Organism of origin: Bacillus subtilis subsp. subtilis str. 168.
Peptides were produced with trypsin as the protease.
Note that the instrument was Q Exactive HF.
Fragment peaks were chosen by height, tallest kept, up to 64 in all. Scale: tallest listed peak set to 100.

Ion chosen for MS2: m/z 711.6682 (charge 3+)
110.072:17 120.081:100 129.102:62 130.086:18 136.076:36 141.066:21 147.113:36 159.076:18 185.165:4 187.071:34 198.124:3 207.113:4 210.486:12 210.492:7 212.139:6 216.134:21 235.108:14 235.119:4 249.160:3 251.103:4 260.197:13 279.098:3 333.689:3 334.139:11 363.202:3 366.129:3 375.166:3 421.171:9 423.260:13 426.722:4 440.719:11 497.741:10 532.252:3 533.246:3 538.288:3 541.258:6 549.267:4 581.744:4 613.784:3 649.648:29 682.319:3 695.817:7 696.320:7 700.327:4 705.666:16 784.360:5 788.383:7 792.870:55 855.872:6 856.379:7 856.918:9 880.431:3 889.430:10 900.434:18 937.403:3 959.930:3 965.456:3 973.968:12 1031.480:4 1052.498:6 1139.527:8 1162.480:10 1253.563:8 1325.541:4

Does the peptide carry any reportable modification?
None to report.

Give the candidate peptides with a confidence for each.
* ADFSKPPHNSYTSYDYIK | 0.99

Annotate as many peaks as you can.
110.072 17 Imm-H
120.081 100 Imm-F
129.102 62 y1-H2O
130.086 18 y1-NH3
136.076 36 Imm-Y
141.066 21 ?
147.113 36 y1
159.076 18 a2
185.165 4 ?
187.071 34 b2
198.124 3 int SK-H2O
207.113 4 int FS-CO
210.486 12 ?
210.492 7 ?
212.139 6 ?
216.134 21 int SK
235.108 14 int FS
235.119 4 int PH
249.160 3 ?
251.103 4 int SY
260.197 13 y2
279.098 3 int YD
333.689 3 ?
334.139 11 b3
363.202 3 int FSK
366.129 3 int SYD
375.166 3 ?
421.171 9 b4
423.260 13 y3
426.722 4 ?
440.719 11 b8++
497.741 10 b9++
532.252 3 b10-H2O++
533.246 3 int PPHNS
538.288 3 y4
541.258 6 b10++
549.267 4 b5
581.744 4 ?
613.784 3 b11-H2O++
649.648 29 y16+++
682.319 3 ?
695.817 7 y11++
696.320 7 y11++ M+1
700.327 4 ?
705.666 16 parent-H2O+++
784.360 5 y13-NH3++
788.383 7 y6
792.870 55 y13++
855.872 6 b15++
856.379 7 b15++ M+1
856.918 9 y14++
880.431 3 b8
889.430 10 y7
900.434 18 y15++
937.403 3 b16++
959.930 3 ?
965.456 3 y16-NH3++
973.968 12 y16++
1031.480 4 y17++
1052.498 6 y8
1139.527 8 y9
1162.480 10 ?
1253.563 8 y10
1325.541 4 ?